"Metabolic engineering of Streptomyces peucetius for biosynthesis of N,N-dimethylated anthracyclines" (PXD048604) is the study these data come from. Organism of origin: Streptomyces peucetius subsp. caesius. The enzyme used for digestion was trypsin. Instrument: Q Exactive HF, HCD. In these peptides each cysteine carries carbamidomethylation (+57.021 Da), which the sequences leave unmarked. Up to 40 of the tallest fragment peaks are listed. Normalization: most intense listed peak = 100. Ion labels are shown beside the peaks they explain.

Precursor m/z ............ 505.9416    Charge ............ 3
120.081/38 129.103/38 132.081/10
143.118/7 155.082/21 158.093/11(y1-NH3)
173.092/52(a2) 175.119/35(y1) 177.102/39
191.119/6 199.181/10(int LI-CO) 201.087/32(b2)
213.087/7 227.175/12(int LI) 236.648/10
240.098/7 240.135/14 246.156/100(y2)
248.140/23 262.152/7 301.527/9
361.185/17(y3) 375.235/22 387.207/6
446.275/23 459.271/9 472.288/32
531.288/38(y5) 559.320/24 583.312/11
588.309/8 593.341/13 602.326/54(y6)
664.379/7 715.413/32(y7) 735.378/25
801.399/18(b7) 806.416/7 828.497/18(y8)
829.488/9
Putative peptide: AEETEKLIAGIDAR - 99%
Modifications: none
Calculated mass: 1514.7940 Da
Error: +5.9 ppm
Bond coverage: 8 of 13
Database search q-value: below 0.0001
Measured neutral mass: 1514.803 Da